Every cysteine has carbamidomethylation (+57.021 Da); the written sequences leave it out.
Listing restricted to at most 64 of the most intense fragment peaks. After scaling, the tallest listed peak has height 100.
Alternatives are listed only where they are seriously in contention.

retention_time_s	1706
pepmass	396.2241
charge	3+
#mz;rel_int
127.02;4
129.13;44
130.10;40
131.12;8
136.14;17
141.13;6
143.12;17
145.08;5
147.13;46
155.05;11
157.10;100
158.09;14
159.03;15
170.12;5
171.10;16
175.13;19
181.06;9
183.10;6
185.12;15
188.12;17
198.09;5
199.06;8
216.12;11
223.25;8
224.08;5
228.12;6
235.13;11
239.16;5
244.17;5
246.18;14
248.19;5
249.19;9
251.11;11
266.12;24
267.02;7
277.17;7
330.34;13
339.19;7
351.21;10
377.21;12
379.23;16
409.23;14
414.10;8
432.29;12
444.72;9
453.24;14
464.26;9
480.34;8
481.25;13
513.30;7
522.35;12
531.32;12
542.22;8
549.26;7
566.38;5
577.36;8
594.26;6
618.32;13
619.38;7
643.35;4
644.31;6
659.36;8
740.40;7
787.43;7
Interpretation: ALNTGAHIYVK [0.99]
Mods: none
Elemental formula: C54H87N15O15
Precursor mass error: -0.1 ppm
Matched intensity: 37%
Cleavages seen: 8 of 10
Taxon: Mycolicibacterium smegmatis
Measured neutral mass: 1185.650 Da
Order not fixed by the main ion series: A1-L2, G5-A6
Ion assignments: 157.10 is a2 | 147.13 is y1 | 129.13 is y1-H2O | 136.14 is imm. Y | 185.12 is b2 | 246.18 is y2 | 409.23 is y3 | 330.34 is y5++ | 522.35 is y4 | 444.72 is y8++ | 659.36 is y5 | 787.43 is y7 | 228.12 is y2-H2O

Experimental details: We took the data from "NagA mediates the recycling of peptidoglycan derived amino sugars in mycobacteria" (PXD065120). Species of origin: Mycolicibacterium smegmatis. The proteins had been digested by trypsin. Acquisition was done on Orbitrap Fusion. MS2 resolution: low (0.5 m/z tolerance).